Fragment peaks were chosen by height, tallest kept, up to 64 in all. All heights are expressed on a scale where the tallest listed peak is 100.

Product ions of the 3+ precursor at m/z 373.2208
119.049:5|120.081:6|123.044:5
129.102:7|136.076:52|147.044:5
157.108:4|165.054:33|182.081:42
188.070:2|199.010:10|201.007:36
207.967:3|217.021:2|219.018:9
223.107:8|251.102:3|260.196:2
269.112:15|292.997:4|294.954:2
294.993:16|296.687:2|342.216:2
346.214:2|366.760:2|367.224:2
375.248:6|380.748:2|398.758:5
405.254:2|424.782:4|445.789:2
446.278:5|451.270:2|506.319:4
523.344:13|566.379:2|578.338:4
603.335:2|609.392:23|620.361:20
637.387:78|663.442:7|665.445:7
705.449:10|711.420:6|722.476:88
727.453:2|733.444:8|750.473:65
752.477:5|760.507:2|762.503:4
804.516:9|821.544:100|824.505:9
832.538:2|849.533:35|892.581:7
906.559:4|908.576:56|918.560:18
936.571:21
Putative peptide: RPLRNLVSY [0.99]
Modified residues: none | Elemental formula: C50H84N16O13 | Share of listed intensity explained: 70% | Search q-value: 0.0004 | Measured neutral mass: 1116.641 Da | Order not shown by the fragments: R1-R4
Ion assignments: {"136.076": "imm Y", "182.081": "y1", "251.102": "y2-H2O", "269.112": "y2", "506.319": "b4-NH3", "523.344": "b4", "609.392": "a5", "620.361": "b5-NH3", "637.387": "b5", "722.476": "a6", "733.444": "b6-NH3", "750.473": "b6", "821.544": "a7", "849.533": "b7", "908.576": "a8", "918.560": "b8-H2O", "936.571": "b8"}

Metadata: Recorded for this sample: organism: Homo sapiens infected with Mycobacterium bovis BCG; strain: THP-1; material: macrophage-like cells (PMA-differentiated); treatment: infection with BCG-GFP; extract: HLA class I-bound peptides (W6/32 immunoprecipitation); fraction: pooled odd HPLC fractions. Proteolytic digestion was not part of the sample preparation. Instrument: Orbitrap Fusion Lumos.